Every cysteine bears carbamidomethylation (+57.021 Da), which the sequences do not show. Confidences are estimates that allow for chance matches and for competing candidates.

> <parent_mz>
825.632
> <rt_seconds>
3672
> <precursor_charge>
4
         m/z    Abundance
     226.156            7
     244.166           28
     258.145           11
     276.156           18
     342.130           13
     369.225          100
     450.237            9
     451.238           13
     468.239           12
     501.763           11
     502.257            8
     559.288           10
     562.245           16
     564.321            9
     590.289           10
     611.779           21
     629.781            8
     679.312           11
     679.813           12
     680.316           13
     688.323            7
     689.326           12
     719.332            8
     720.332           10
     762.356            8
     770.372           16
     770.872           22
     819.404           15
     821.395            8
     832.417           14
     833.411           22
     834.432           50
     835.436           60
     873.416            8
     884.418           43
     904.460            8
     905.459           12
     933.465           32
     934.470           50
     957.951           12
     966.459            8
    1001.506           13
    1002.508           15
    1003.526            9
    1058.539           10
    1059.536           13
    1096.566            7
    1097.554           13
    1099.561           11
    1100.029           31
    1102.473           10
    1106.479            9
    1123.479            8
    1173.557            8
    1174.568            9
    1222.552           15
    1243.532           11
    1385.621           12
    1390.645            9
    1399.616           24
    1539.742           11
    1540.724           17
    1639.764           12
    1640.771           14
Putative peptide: VPASVHACGLDDYFPADKIHSGESDFDPPR
Match confidence: possible
Measured neutral mass: 3298.499 Da
Fragment ions: [(258.145, "int. ASV"), (369.225, "y3"), (611.779, "b12 2+"), (884.418, "y16 2+"), (957.951, "y17 2+"), (1106.479, "y10"), (1222.552, "b12"), (1243.532, "y11"), (1385.621, "b13"), (1399.616, "b26-H2O 2+")]

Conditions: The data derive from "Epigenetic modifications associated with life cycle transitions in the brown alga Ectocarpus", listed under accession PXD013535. The biological material was derived from Ectocarpus siliculosus. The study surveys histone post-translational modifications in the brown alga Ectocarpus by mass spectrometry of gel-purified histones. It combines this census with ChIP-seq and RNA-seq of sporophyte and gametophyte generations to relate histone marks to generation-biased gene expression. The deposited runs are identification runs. The sample: strain: Ec32; material: histones from isolated nuclei; extract: acid-extracted histones, SDS-PAGE gel band, protease digest. The proteins had been digested by trypsin. MS/MS on Q Exactive HF-X, fragmentation by HCD.